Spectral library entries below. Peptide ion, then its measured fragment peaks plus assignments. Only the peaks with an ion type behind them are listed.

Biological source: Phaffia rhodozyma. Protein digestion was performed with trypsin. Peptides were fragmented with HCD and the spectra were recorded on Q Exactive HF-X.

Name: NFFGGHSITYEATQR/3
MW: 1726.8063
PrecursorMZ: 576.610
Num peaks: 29
110.072 48 imm H
120.081 88 imm F
136.076 58 imm Y
158.092 7 y1-NH3+
175.119 39 y1+
234.124 100 a2+
252.110 8 internal GGH
262.118 17 b2+
286.151 7 y2-NH3+
303.177 7 y2+
339.140 8 internal GGHS
387.198 7 y3-NH3+
399.176 8 internal FGGH
404.224 13 y3+
409.187 7 b3+
475.262 49 y4+
594.291 7 y10-H2O++
603.299 12 y10++
604.304 32 y5+
651.314 7 y12-H2O++
660.316 11 y12++
724.849 17 y13-H2O++
733.855 33 y13++
734.354 34 y13++ isotope
767.369 24 y6+
807.383 7 y14++
868.415 47 y7+
981.501 17 y8+
1068.530 33 y9+
Confidence in the match: 99%

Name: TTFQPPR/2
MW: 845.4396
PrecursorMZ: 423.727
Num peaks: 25
120.081 43 imm F
158.092 2 y1-NH3+
175.107 36 a2+
175.119 23 y1+
185.092 13 b2-H2O+
203.102 25 b2+
221.128 8 internal TF-CO
231.112 2 internal TF-H2O
249.123 3 internal TF
255.145 4 y2-NH3+
272.171 5 y2+
276.134 19 internal FQ
314.166 2 y5-NH3++
322.679 2 y5++
332.160 10 b3-H2O+
351.214 6 y3-H2O+
352.197 13 y3-NH3+
369.224 100 y3+
377.181 2 internal TFQ
479.271 6 y4-H2O+
480.255 10 y4-NH3+
497.283 35 y4+
627.330 2 y5-NH3+
644.351 87 y5+
745.397 8 y6+
Confidence in the match: 99%

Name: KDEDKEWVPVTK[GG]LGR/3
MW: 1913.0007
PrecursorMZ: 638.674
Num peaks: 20
159.092 19 imm W
175.119 7 y1+
226.118 8 b2-H2O+
232.140 8 y2+
244.129 11 b2+
345.224 11 y3+
433.763 6 y7-H2O++
442.769 46 y7++
466.210 7 b7++
488.197 8 b4+
507.235 5 b8-NH3++
515.747 10 b8++
587.362 7 y4+
616.292 7 b5+
688.411 33 y5+
727.320 7 b6-H2O+
787.479 13 y6+
884.532 100 y7+
1030.485 15 b8+
1031.486 18 b8+ isotope
Confidence in the match: 99%